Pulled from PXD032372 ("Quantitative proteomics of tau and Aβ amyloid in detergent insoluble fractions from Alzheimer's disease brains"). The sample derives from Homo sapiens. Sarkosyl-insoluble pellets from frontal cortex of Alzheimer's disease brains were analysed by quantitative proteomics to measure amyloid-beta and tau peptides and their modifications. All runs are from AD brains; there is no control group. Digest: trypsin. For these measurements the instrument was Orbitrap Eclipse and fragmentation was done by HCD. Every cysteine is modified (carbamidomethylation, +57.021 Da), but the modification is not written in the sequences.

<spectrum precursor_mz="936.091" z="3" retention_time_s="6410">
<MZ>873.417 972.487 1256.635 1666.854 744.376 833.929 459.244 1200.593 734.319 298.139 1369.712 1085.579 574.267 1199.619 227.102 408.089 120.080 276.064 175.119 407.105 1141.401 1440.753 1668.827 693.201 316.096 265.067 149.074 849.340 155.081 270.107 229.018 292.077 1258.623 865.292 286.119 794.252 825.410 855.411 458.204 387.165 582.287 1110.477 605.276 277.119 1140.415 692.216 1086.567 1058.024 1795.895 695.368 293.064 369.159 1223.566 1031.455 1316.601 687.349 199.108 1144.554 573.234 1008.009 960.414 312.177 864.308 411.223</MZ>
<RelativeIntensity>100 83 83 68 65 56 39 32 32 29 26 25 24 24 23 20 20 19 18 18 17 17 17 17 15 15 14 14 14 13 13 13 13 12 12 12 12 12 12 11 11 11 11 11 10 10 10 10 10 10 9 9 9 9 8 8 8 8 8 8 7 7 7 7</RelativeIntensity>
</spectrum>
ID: MCDPGMTAFEPEALGNLVEGLDFHR
Conf.: firm
Mods: only the fixed ones
Monoisotopic mass: 2805.2561 Da
Intensity explained: 75%
Cleavages seen: 19 of 24
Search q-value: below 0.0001
Measured neutral mass: 2805.251 Da
Identified fragments: {"175.12": "y1", "312.18": "y2", "459.24": "y3", "574.27": "y4", "687.35": "y5", "744.38": "y6", "873.42": "y7", "972.49": "y8", "1085.58": "y9", "1199.62": "y10", "1256.64": "y11", "1369.71": "y12", "1440.75": "y13", "1666.85": "y15", "833.93": "y15^2", "1795.90": "y16", "1058.02": "y19^2", "1200.59": "y22^2", "292.08": "b2", "407.11": "b3", "692.22": "b6", "864.31": "b8", "1140.42": "b10", "855.41": "y7-H2O", "825.41": "y15-NH3^2", "155.08": "PG internal", "199.11": "EP-CO internal", "227.10": "EP internal", "270.11": "DPG internal", "276.06": "CD internal", "277.12": "FE internal", "286.12": "PGM internal", "298.14": "PEA internal", "411.22": "PEAL internal", "458.20": "PGMTA internal", "582.29": "PEALGN internal", "605.28": "PGMTAF internal", "120.08": "imm F"}